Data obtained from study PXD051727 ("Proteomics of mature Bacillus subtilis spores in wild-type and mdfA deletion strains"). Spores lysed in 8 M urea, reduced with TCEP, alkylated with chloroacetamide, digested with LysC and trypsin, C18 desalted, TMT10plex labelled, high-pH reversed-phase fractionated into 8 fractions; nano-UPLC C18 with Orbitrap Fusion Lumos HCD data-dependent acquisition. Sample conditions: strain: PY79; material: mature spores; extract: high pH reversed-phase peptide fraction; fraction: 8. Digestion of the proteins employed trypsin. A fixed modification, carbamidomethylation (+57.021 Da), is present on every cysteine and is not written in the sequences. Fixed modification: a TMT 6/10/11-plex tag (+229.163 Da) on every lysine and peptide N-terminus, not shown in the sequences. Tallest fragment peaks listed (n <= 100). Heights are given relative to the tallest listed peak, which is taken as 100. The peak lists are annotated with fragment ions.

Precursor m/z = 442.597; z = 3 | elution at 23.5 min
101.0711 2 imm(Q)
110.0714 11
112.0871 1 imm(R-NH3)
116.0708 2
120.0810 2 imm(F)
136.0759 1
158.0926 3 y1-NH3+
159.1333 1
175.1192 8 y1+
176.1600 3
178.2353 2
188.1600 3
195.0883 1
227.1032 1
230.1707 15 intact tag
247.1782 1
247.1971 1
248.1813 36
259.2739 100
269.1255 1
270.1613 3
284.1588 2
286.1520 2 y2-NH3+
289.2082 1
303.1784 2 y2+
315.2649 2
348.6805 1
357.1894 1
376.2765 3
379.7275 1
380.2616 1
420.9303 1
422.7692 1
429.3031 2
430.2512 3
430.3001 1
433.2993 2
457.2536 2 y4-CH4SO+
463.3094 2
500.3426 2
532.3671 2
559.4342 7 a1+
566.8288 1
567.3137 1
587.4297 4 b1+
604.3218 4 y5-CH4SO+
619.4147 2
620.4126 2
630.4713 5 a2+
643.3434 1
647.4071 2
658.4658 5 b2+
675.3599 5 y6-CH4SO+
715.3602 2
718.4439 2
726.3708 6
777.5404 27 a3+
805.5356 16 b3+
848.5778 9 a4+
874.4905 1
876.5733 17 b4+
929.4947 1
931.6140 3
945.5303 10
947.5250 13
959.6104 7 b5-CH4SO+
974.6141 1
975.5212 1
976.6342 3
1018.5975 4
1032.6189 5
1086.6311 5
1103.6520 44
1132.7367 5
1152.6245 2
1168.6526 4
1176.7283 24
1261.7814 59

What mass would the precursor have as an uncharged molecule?
Evaluating 3 × (m/z − 1.00728) gives 1324.769 Da.

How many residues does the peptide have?
A total of 7 residues.

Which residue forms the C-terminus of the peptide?
R, that is, arginine.

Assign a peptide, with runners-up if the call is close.
KAFAM[Oxidation]QR (prob. 99%)

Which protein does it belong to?
Aminodeoxychorismate synthase component 1 (pabB, P28820), residues 452 to 458.

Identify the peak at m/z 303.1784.
The peak at m/z 303.1784 comes from y2+, that is, the last 2 residues (QR), charge 1+.